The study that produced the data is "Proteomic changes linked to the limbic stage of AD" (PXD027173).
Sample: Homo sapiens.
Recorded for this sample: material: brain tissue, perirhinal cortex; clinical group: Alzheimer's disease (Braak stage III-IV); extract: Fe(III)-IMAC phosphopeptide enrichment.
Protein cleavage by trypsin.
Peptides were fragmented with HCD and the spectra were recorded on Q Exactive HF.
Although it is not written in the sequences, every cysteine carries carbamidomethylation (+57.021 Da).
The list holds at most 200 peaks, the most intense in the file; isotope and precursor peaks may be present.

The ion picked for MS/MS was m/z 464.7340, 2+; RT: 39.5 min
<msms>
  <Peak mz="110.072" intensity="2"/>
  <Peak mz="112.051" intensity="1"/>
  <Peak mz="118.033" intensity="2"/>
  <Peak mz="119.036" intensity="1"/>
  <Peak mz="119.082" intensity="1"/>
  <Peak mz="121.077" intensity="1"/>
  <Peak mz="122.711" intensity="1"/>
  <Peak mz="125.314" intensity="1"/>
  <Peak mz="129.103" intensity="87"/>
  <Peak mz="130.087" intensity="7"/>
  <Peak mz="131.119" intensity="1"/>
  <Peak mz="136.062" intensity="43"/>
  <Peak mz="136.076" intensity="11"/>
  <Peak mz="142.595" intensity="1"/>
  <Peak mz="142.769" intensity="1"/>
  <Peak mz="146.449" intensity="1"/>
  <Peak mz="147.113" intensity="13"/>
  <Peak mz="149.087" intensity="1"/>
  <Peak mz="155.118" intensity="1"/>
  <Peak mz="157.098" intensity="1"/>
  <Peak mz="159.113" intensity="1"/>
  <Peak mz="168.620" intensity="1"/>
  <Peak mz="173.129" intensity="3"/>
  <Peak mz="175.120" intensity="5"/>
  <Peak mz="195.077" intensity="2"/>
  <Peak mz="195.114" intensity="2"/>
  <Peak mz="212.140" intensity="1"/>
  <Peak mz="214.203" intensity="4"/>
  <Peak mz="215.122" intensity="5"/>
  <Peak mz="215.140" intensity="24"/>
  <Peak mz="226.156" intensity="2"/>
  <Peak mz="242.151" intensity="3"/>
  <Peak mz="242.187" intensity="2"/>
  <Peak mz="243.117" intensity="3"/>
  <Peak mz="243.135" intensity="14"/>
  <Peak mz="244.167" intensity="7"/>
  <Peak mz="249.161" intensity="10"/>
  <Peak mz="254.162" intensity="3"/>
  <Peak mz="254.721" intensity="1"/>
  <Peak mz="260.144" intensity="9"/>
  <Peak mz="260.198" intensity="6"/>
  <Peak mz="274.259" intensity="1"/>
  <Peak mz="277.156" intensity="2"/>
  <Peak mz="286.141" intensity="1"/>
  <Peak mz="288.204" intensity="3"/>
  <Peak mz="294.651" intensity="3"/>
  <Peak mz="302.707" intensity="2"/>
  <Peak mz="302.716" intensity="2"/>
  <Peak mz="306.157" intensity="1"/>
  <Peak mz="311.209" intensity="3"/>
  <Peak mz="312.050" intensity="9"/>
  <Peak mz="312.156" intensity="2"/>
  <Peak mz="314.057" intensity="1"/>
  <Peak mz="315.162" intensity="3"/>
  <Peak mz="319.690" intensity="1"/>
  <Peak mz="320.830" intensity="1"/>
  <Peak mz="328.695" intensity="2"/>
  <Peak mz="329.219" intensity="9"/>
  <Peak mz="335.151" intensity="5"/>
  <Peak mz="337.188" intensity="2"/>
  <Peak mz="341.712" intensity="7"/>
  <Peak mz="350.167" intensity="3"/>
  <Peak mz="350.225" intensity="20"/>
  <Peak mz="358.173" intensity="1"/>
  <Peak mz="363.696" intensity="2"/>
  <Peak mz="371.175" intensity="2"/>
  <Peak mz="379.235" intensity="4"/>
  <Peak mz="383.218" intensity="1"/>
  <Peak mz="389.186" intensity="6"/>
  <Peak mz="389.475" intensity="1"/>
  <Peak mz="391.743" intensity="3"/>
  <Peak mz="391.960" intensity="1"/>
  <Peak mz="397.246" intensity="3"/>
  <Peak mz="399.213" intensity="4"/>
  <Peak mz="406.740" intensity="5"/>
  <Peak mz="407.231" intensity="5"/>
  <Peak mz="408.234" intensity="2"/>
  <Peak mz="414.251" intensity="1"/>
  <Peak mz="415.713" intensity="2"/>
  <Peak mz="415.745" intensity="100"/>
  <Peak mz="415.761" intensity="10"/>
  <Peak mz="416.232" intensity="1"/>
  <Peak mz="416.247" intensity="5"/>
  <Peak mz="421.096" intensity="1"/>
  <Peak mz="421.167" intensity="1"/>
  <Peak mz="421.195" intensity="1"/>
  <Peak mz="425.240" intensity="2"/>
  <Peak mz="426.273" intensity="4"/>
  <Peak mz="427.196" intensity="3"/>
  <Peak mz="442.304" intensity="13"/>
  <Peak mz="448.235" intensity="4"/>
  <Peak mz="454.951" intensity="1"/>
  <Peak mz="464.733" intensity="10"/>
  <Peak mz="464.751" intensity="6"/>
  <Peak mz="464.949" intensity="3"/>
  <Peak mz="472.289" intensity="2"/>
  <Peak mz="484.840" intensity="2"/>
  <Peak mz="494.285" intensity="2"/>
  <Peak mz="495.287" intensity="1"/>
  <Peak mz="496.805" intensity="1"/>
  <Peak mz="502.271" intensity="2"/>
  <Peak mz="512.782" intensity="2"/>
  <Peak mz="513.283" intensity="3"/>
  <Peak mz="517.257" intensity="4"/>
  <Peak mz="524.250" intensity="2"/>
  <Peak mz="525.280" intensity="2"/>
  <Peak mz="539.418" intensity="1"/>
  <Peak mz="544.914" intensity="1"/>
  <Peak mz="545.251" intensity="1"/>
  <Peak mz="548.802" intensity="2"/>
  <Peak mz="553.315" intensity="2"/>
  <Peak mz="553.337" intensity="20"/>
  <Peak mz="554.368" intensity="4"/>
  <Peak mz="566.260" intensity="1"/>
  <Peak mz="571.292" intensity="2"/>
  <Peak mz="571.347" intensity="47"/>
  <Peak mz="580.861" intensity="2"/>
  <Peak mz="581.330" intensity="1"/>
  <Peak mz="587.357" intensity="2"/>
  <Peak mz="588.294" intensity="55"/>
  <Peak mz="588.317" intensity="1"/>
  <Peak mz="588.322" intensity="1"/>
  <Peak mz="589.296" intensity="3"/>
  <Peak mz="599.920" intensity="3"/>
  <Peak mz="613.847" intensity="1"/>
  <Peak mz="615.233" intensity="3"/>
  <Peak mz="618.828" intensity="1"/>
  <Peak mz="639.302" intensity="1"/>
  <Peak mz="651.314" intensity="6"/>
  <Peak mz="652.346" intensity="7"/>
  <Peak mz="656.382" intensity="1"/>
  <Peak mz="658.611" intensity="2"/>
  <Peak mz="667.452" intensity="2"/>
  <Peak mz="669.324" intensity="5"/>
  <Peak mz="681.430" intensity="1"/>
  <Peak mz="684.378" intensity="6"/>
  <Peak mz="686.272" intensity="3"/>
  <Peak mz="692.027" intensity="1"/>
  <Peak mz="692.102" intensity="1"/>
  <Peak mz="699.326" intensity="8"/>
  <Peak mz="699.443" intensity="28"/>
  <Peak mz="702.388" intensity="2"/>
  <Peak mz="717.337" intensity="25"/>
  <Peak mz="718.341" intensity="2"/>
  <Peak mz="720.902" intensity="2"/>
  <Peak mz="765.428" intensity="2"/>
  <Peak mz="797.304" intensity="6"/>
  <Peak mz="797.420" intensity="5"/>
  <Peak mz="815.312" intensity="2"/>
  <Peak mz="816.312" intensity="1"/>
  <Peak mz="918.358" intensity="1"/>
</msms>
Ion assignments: 147.113 y1 +K, 260.198 y2 +L, 427.196 y3 +S(+79.97), 669.324 y5 +EL, 797.420 y6 +K, 399.213 y6(2+), 260.144 b2 +MK, 389.186 b3 +E, 502.271 b4 +L, 129.103 y1-H2O, 130.087 y1-NH3, 242.187 y2-H2O, 329.219 y3-H3PO4, 442.304 y4-H3PO4, 571.347 y5-H3PO4, 651.314 y5-H2O, 699.443 y6-H3PO4, 350.225 y6-H3PO4(2+), 243.117 b2-NH3, 371.175 b3-H2O, 571.292 b5-H3PO4, 684.378 b6-H3PO4, 415.745 precursor-H3PO4(2+), 464.733 precursor(2+), 416.247 precursor-H3PO4(2+) isotope
Rank 1: MKELS(+79.97)LK - confident
Mods: phosphorylation on S5
Molecular formula: C37H70N9O14PS
Calculated mass: 927.4501 Da
Precursor error: +3.6 ppm
Share of listed intensity explained: 46%
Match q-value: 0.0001
Neutral mass: 927.453 Da